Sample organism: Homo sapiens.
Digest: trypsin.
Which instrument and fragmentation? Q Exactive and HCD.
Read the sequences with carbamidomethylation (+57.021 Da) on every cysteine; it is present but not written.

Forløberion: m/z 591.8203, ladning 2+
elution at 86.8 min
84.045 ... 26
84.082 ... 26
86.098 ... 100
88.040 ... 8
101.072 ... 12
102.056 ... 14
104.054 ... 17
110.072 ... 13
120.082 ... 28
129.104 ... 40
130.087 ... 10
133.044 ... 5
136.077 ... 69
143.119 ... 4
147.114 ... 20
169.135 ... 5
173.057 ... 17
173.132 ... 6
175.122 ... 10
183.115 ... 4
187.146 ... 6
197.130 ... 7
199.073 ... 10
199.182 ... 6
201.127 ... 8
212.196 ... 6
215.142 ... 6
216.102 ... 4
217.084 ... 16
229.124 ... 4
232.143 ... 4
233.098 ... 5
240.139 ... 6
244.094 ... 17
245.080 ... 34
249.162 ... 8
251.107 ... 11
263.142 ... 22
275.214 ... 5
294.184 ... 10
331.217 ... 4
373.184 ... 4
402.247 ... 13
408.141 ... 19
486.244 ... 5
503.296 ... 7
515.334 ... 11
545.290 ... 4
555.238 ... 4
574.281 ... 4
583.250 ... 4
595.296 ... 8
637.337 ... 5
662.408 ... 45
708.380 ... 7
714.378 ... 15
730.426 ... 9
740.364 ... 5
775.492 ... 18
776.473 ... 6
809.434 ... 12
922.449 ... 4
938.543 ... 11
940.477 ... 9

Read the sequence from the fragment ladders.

Neutral precursor mass: 1181.626 Da, from m/z 591.8203 at charge 2+.

The y series is read from the C-terminus and starts from water plus a proton (19.018):
y1 175.122: +156.104 = R
y2 232.143: +57.021 = G
y3 331.217: +99.074 = V
y4 402.247: +71.030 = A
y5 515.334: +113.087 = L/I
y6 662.408: +147.074 = F
y7 775.492: +113.084 = L/I
y8 938.543: +163.051 = Y
From the last y ion to the intact peptide (MH+): 244.09 = a gap (could be M(+15.99) + P, in either order)

We read the b series from the N-terminus, starting from a proton (1.007):
b2 245.080: +244.073 = a gap (could be D + E, or M(+15.99) + P, in either order)
b3 408.141: +163.061 = Y

These singly charged ions give only part of the sequence: [gap 244.073]YLFLAVGR. Each L may be isoleucine.

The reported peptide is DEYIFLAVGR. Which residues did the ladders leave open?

DE accounts for the 244.073 gap (calc. 244.070).
Whole peptide: calculated 1181.608 Da, measured 1181.626.

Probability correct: 99%
Fragment matches: 86.098 immonium L/I, 136.077 immonium Y, 662.408 y6, 245.080 b2, 120.082 immonium F, 84.045 immonium E-H2O, 408.141 b3, 775.492 y7, 217.084 a2, 102.056 immonium E, 402.247 y4, 938.543 y8, 515.334 y5, 175.122 y1, 88.040 a1, 331.217 y3, 232.143 y2